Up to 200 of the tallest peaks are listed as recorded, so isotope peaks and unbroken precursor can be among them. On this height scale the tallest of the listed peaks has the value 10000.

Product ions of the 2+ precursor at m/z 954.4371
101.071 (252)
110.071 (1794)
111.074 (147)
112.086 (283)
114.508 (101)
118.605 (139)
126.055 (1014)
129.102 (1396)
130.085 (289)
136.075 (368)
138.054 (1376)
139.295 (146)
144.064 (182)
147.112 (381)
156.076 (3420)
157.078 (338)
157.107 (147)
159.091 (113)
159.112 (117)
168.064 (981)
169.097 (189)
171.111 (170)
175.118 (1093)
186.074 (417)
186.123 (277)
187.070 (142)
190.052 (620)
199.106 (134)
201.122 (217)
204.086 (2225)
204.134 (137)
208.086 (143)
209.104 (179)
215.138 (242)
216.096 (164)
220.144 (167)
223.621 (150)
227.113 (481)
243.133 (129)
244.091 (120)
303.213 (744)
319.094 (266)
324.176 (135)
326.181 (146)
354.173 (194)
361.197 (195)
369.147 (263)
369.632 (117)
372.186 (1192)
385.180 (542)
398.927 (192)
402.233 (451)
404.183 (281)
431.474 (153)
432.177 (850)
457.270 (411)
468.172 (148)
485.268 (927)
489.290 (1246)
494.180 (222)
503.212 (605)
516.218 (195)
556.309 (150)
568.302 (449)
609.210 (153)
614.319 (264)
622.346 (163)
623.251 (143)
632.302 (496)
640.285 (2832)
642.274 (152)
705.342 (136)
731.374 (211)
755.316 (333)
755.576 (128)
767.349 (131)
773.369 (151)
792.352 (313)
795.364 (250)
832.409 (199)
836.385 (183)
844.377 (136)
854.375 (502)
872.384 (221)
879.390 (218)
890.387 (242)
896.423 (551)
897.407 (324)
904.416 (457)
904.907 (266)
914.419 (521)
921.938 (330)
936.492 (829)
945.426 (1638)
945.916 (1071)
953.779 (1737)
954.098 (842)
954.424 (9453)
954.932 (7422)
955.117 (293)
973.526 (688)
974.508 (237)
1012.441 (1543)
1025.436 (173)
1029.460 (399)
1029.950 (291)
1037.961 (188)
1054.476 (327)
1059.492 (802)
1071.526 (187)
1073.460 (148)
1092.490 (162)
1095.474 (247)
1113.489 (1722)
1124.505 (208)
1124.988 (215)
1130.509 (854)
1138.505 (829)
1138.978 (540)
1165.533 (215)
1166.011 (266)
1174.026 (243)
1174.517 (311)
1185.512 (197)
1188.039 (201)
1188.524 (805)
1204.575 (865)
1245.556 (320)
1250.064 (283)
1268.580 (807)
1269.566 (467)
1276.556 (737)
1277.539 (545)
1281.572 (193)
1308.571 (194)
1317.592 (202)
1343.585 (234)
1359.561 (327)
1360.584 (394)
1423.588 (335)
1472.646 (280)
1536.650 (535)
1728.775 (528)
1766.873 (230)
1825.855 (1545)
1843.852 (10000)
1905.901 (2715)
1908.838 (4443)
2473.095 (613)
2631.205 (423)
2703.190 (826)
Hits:
#1 KGADIM(ox)YTGTVDC(triox)WRK [fairly high, 90%]
Elemental formula: C80H126N22O28S2; Precursor error: +2.3 ppm; Cleavages seen: 13 of 15; Observed mass: 1906.860 Da
Peak identities: 147.11 y1 +K, 303.21 y2 +R, 489.29 y3 +W, 640.29 y4 +C(triox), 755.32 y5 +D, 854.38 y6 +V, 1012.44 y8 +GT, 1113.49 y9 +T, 1276.56 y10 +Y, 1423.59 y11 +M(ox), 1536.65 y12 +I, 890.39 y15^2+ +GAD, 186.12 b2 +KG, 372.19 b4 +AD, 485.27 b5 +I, 632.30 b6 +M(ox), 795.36 b7 +Y, 896.42 b8 +T, 1054.48 b10 +GT, 1268.58 b12 +VD, 129.10 y1-18, 130.09 y1-17, 623.25 y4-17, 1095.47 y9-18, 169.10 b2-17, 354.17 b4-18, 568.30 b6-64, 832.41 b8-64, 879.39 b8-17, 1204.58 b12-64, 872.38 b15-18^2+, 945.43 prec-18^2+, 954.42 prec^2+, 244.09 internal-GAD, 494.18 internal-C(triox)WR, 112.09 imm(R-17), 136.08 imm(Y), 159.09 imm(W), 954.93 prec^2+ isotope

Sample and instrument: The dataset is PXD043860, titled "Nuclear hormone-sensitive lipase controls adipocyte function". Sample from Homo sapiens. Proteolytic enzyme: trypsin. Spectra from Q Exactive. Fragment peaks have been charge-reduced to 1+ wherever their charge could be determined.